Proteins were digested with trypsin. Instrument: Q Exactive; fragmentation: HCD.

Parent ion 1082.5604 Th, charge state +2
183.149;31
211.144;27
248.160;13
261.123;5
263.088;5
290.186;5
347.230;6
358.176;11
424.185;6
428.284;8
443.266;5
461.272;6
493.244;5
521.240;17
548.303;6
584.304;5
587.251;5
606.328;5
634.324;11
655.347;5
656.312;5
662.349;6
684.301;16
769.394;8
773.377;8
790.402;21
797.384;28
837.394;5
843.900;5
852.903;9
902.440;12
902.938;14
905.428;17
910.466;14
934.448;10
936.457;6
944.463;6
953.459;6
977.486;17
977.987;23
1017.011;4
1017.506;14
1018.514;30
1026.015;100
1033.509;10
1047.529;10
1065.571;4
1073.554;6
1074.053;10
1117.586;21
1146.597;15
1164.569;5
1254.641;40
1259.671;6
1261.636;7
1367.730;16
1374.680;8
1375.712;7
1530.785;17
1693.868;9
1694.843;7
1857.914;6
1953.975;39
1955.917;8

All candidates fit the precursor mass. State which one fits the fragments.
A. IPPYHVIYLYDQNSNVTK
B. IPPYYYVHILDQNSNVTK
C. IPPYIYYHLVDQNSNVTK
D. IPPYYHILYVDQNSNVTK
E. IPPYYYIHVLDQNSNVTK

Candidate E.

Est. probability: 0.99
Explained peaks: 183.149 a2; 211.144 b2; 248.160 y2; 261.123 internal-PY; 290.186 b3-H2O; 347.230 y3; 358.176 internal-PPY; 424.185 internal-PYY; 443.266 y4-H2O; 461.272 y4; 521.240 internal-PPYY; 548.303 y5; 587.251 internal-PYYY; 606.328 a5; 634.324 b5; 662.349 y6; 684.301 internal-PPYYY; 769.394 a6; 773.377 y7-NH3; 790.402 y7; 797.384 b6; 837.394 internal-PYYYIH; 843.900 b14-NH3++; 905.428 y8; 910.466 b7; 977.486 y16++; 977.987 y16++ M+1; 1017.011 y17-H2O++; 1017.506 y17-NH3++; 1018.514 y9; 1026.015 y17++; 1047.529 b8; 1073.554 p-H2O++; 1074.053 p-NH3++; 1117.586 y10; 1146.597 b9; 1254.641 y11; 1259.671 b10; 1367.730 y12; 1530.785 y13; 1693.868 y14; 1953.975 y16